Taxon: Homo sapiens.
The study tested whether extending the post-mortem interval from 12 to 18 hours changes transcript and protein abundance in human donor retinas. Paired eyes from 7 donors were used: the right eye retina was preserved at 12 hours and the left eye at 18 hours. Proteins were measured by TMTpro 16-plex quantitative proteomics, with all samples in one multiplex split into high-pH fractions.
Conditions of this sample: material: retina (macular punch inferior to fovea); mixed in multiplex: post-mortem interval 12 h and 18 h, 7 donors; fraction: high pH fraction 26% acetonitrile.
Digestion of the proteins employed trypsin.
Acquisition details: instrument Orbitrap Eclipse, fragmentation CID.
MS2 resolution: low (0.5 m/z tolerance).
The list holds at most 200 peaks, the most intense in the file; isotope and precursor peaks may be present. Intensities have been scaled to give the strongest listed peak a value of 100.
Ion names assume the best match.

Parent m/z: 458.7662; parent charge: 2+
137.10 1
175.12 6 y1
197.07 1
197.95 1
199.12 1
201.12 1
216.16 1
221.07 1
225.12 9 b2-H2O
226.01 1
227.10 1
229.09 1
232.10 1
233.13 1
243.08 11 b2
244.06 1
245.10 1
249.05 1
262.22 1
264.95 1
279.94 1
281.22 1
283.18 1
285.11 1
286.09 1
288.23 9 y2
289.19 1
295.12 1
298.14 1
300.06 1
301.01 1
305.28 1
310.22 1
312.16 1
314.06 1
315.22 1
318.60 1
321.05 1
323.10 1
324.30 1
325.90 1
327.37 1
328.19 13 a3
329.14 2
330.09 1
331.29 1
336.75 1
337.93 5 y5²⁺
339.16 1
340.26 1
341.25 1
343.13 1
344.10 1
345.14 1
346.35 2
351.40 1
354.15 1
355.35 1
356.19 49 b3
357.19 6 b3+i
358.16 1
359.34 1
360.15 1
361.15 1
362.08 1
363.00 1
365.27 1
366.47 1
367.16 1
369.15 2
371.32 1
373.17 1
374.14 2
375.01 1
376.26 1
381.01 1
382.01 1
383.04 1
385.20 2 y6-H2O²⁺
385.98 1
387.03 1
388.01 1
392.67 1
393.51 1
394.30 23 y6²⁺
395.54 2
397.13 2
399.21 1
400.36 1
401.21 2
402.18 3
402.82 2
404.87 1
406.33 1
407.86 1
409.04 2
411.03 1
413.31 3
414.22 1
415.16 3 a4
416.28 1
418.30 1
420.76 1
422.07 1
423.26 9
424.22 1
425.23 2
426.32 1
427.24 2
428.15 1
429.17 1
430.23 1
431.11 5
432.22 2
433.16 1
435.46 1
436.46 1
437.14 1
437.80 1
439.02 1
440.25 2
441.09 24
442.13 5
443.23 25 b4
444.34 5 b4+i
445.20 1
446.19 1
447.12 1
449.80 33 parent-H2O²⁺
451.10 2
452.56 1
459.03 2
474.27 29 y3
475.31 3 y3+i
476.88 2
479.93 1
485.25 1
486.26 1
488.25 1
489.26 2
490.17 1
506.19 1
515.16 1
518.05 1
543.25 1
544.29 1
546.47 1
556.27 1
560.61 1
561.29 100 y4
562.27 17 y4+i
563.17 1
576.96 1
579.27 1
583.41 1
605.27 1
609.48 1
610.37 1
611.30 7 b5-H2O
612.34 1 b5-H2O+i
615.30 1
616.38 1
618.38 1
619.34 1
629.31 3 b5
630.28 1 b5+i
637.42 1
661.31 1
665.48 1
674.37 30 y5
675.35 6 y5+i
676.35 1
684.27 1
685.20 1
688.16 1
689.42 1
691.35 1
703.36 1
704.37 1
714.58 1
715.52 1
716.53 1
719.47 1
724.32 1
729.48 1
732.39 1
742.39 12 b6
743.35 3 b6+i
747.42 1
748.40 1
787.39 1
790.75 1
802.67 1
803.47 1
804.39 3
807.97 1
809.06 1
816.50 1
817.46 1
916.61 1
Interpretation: [Acetyl]-SLISWLR (very strong, 99%)
Modifications: acetylation on the N-terminus; Chemical formula: C43H69N11O11; Calculated monoisotopic mass: 915.5178 Da; Precursor error: +0.0 ppm; Backbone bonds with an ion: 6 of 6; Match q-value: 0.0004; Residues the ladder does not order: none